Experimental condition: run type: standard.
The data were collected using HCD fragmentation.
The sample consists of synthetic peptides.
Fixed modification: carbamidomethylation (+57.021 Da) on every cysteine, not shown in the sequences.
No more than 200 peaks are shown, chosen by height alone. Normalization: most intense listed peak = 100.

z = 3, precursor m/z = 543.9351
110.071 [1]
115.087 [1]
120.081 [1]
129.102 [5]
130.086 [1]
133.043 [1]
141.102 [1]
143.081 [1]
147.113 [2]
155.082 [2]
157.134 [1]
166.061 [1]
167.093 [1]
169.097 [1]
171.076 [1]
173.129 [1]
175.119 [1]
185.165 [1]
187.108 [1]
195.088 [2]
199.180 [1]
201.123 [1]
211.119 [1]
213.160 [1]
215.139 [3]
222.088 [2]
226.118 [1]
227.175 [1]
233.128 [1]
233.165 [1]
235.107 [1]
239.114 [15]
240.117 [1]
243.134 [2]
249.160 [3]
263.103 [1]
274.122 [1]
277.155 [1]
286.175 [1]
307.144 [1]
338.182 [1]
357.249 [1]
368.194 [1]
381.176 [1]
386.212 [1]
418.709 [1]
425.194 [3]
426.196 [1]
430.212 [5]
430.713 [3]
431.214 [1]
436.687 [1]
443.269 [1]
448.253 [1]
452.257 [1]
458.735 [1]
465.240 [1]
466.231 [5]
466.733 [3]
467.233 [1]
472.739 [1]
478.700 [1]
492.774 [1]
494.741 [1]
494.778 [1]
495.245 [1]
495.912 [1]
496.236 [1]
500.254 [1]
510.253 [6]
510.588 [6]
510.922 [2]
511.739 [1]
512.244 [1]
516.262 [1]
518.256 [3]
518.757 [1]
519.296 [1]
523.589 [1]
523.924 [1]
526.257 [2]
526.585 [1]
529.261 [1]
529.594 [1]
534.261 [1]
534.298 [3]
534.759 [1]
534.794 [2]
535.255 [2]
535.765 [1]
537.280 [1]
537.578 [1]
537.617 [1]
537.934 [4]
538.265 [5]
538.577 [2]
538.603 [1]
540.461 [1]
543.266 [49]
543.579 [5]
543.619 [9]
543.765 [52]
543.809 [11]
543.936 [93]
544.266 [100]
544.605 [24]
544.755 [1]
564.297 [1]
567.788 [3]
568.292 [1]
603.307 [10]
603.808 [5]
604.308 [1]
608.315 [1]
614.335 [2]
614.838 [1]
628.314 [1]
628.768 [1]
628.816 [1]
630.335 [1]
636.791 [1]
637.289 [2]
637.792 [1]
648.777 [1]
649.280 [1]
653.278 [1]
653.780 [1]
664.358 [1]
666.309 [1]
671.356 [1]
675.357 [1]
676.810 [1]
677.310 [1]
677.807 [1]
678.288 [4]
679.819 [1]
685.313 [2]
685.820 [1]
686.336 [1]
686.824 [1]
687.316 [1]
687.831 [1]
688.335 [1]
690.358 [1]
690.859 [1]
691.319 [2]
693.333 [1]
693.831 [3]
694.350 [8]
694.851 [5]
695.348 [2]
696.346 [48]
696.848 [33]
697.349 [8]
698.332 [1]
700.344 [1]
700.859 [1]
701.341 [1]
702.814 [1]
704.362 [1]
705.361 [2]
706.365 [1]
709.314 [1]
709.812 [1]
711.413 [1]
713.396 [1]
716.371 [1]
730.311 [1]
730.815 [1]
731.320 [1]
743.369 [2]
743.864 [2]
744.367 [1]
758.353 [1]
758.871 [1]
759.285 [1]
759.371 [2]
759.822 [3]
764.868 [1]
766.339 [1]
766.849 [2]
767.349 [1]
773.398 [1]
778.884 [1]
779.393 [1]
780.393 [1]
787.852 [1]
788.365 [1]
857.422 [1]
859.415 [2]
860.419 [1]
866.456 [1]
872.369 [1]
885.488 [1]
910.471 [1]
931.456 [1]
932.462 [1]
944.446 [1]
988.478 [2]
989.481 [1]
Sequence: THWAVGVCRDSVSR (firm)
PTMs: only the fixed ones; Molecular formula: C68H108N24O21S; Theoretical neutral mass: 1628.7842 Da; Matched intensity: 55%; Backbone bonds with an ion: 8 of 13; Stretches of unproven order: G6-R9, S11-S13
Marked peaks: 175.119 y1, 448.253 y4, 518.256 y9^2, 567.788 y10^2, 603.307 y11^2, 696.346 y12^2, 510.253 y13^3, 239.114 b2, 425.194 b3, 496.236 b4, 534.261 b9^2, 211.119 a2, 537.934 prec-H2O^3, 543.936 prec^3, 169.097 int SV-H2O, 187.108 int SV, 110.071 Imm-H, 133.043 Imm-C(cam), 240.117 b2 iso1, 426.196 b3 iso1, 510.588 y13^3 iso1, 510.922 y13^3 iso2, 518.757 y9^2 iso1, 538.265 prec-H2O^3 iso1, 538.603 prec-H2O^3 iso2, 544.266 prec^3 iso1, 544.605 prec^3 iso2, 568.292 y10^2 iso1, 603.808 y11^2 iso1, 604.308 y11^2 iso2, 696.848 y12^2 iso1, 697.349 y12^2 iso2